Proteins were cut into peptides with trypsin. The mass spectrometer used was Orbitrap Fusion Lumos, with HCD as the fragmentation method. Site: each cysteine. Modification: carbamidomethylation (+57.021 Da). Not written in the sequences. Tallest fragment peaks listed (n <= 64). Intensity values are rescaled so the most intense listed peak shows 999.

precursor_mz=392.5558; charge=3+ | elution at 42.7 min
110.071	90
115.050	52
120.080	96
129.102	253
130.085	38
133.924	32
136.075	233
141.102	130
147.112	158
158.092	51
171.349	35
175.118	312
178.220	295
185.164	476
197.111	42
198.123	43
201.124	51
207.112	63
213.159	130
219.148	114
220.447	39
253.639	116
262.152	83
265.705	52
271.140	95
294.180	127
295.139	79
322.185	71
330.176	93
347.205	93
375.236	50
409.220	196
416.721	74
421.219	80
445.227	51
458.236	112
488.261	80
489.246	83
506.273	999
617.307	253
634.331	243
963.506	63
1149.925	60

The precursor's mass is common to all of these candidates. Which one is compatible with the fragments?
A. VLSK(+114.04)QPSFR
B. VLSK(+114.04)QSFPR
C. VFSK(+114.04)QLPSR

A. In terms of matched b and y ions, the counts are 8 for A, 6 for B and 2 for C.

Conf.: 99%
Labelled peaks: 506.273 y(4); 185.164 a(2); 175.118 y(1); 617.307 y(5)-NH3; 634.331 y(5); 409.220 y(3); 213.159 b(2); 253.639 y(4)++; 458.236 int(SK(+114.04)Q); 120.080 F immonium; 330.176 int(SK(+114.04)); 489.246 y(4)-NH3; 488.261 y(4)-H2O; 322.185 y(2); 963.506 y(7); 201.124 int(LS); 158.092 y(1)-NH3